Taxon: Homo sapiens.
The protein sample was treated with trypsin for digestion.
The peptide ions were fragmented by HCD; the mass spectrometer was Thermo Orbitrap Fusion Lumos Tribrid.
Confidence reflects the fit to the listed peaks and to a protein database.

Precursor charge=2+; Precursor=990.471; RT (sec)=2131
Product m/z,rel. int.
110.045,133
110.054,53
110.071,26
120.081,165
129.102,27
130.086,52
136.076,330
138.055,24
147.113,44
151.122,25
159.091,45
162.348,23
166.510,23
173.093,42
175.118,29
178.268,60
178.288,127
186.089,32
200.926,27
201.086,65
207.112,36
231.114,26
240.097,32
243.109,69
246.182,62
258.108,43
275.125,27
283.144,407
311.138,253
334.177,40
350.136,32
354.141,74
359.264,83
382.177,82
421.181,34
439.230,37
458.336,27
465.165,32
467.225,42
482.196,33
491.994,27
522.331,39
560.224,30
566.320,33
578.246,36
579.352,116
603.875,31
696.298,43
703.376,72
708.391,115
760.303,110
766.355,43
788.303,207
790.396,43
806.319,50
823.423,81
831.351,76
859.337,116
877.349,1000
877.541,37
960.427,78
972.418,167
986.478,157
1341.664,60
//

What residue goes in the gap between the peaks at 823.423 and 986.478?
A gap of 163.055 fits tyrosine (Y), residue mass 163.063.

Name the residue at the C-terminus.
Lysine, i.e. K.

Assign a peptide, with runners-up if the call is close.
FYAEQGGQIYDEGYLVK [0.99]

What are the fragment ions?
120.081 -> imm(F) | 129.102 -> y1-H2O | 130.086 -> y1-NH3 | 136.076 -> imm(Y) | 147.113 -> y1 | 243.109 -> int(QGG) | 246.182 -> y2 | 283.144 -> a2 | 311.138 -> b2 | 334.177 -> int(GYL) | 350.136 -> int(EGY) | 359.264 -> y3 | 382.177 -> b3 | 522.331 -> y4 | 579.352 -> y5 | 696.298 -> b6 | 708.391 -> y6 | 823.423 -> y7 | 986.478 -> y8 | 1341.664 -> y12

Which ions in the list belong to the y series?
y1, y2, y3, y4, y5, y6, y7, y8 and y12.

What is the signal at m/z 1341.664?
At m/z 1341.664 the ion is y12, which denotes the last 12 residues (GGQIYDEGYLVK), charge 1+.